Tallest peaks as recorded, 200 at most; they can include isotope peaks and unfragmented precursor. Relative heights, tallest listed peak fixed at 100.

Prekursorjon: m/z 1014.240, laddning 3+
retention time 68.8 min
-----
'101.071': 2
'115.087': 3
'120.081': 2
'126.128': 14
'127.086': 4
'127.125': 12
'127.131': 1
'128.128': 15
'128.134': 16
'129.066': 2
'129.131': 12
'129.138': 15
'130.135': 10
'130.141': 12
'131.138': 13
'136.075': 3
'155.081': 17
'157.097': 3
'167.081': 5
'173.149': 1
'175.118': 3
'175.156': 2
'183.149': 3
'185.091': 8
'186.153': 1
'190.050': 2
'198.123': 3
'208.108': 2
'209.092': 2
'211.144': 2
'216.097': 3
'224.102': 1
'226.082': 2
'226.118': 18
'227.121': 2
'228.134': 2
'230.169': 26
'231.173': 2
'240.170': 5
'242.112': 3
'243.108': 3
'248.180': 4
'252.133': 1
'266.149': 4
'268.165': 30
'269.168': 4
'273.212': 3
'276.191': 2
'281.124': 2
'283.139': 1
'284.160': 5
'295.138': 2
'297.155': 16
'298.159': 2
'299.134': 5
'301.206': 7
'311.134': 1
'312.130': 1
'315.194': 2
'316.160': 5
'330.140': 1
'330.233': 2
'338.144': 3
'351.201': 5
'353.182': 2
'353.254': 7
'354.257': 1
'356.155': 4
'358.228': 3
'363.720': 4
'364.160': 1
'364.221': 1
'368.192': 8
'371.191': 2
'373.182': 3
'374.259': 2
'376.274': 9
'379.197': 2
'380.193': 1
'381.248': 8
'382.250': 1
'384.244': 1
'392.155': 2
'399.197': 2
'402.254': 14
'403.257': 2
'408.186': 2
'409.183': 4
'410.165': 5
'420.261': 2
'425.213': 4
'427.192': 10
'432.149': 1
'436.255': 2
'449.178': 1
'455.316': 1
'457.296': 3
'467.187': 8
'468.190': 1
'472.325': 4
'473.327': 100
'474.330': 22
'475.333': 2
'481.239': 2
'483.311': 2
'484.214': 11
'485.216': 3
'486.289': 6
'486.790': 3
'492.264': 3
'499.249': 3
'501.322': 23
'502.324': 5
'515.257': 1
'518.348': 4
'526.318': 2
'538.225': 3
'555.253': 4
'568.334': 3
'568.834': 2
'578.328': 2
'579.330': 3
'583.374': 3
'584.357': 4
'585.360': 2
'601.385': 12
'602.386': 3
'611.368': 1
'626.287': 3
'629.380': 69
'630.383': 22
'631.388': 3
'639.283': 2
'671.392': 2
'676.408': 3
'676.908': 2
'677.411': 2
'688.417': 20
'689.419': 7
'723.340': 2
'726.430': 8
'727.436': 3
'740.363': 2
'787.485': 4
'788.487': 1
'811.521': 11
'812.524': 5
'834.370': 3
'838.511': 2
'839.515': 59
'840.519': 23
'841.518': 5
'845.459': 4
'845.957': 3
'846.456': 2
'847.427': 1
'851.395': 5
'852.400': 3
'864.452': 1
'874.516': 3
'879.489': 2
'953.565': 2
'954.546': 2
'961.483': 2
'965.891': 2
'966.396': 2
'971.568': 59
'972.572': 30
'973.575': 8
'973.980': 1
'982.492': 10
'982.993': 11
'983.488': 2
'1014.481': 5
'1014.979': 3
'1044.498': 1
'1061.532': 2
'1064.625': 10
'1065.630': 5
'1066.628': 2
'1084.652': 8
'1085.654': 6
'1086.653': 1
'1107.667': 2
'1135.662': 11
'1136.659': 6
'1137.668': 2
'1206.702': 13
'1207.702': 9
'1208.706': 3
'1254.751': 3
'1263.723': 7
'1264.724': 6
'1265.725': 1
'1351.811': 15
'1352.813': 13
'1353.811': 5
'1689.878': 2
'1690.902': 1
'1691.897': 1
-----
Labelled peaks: 376.274 [y1+]; 473.327 [y2+]; 601.385 [y3+]; 688.417 [y4+]; 787.485 [y5+]; 874.516 [y6+]; 971.568 [y7+]; 486.289 [y7++]; 1084.652 [y8+]; 1254.751 [y10+]; 1351.811 [y11+]; 676.408 [y11++]; 301.206 [b1+]; 402.254 [b2+]; 501.322 [b3+]; 629.380 [b4+]; 726.430 [b5+]; 839.515 [b6+]; 1064.625 [b8+]; 1135.662 [b9+]; 1206.702 [b10+]; 1263.723 [b11+]; 455.316 [y2-H2O+]; 583.374 [y3-H2O+]; 584.357 [y3-NH3+]; 671.392 [y4-NH3+]; 953.565 [y7-H2O+]; 954.546 [y7-NH3+]; 384.244 [b2-H2O+]; 483.311 [b3-H2O+]; 611.368 [b4-H2O+]; 273.212 [a1+]; 374.259 [a2+]; 811.521 [a6+]; 1107.667 [a9+]; 127.086 [internal GP-CO]; 129.066 [internal AG]; 155.081 [internal GP]; 157.097 [internal PS-CO]; 167.081 [internal PS-H2O]; 183.149 [internal PL-CO]; 185.091 [internal PS]; 198.123 [internal QP-CO]; 211.144 [internal PL]; 216.097 [internal SQ]; 224.102 [internal GPS-H2O]; 226.118 [internal QP]; 228.134 [internal VQ]; 242.112 [internal GPS]; 243.108 [internal NQ]; 266.149 [internal PSV-H2O]; 268.165 [internal PGL]; 281.124 [internal PSN-H2O]; 283.139 [internal QPG]; 284.160 [internal PSV]; 297.155 [internal PQA]; 299.134 [internal PSN]; 312.130 [internal SNQ-H2O]; 330.140 [internal SNQ]; 356.155 [internal GPSN]; 368.192 [internal PQAA]; 371.191 [internal PSVS]; 381.248 [internal PGLL]; 425.213 [internal PQAAG]; 427.192 [internal PSNQ]; 436.255 [internal QPLP]; 499.249 [internal PSVSQ]; 578.328 [internal PLPQAA]; 101.071 [immonium Q]; 230.169 [whole tag]; 126.128 [reporter ion]; 127.125 [reporter ion]; 127.131 [reporter ion]; 128.128 [reporter ion]; 128.134 [reporter ion]; 129.131 [reporter ion]; 129.138 [reporter ion]; 130.135 [reporter ion]; 130.141 [reporter ion]; 131.138 [reporter ion]; 227.121 [internal QP M+1]; 231.173 [whole tag M+1]; 269.168 [internal PGL M+1]; 298.159 [internal PQA M+1]; 382.250 [internal PGLL M+1]; 403.257 [b2+ M+1]; 474.330 [y2+ M+1]; 475.333 [y2+ M+2]; 486.790 [y7++ M+1]; 502.324 [b3+ M+1]; 585.360 [y3-NH3+ M+1]; 602.386 [y3+ M+1]; 630.383 [b4+ M+1]; 631.388 [b4+ M+2]; 676.908 [y11++ M+1]; 677.411 [y11++ M+2]; 689.419 [y4+ M+1]; 727.436 [b5+ M+1]; 788.487 [y5+ M+1]; 812.524 [a6+ M+1]; 840.519 [b6+ M+1]; 841.518 [b6+ M+2]; 972.572 [y7+ M+1]; 973.575 [y7+ M+2]; 1065.630 [b8+ M+1]; 1066.628 [b8+ M+2]; 1085.654 [y8+ M+1]; 1086.653 [y8+ M+2]; 1136.659 [b9+ M+1]; 1137.668 [b9+ M+2]; 1207.702 [b10+ M+1]; 1208.706 [b10+ M+2]; 1264.724 [b11+ M+1]; 1265.725 [b11+ M+2]; 1352.813 [y11+ M+1]; 1353.811 [y11+ M+2]
Ranking:
1) [+229.1629]-ATVQPLPQAAGPSNQPGLLPSVSQPK[+229.1629]	secure
PTMs: a TMT 6/10/11-plex tag on the N-terminus and a TMT 6/10/11-plex tag on K26
Monoisotopic mass: 3039.7123 Da
Intensity explained: 82%
Cleavages seen: 20 of 25
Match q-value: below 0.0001
Protein's organism: Mus musculus
Precursor neutral mass: 3039.698 Da
Residues the ladder does not order: P7-Q8, P12-Q15, G17-L18

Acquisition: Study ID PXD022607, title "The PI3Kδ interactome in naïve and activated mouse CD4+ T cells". The sample was taken from Mus musculus. The sample: material: CD4+ T cell blasts; extract: streptavidin affinity purification; mixed: p110δ-AviTag vs control pull-down, unstimulated vs TCR-stimulated. Digestion was done with trypsin. Mass spectrometer Q Exactive Plus, fragmentation HCD.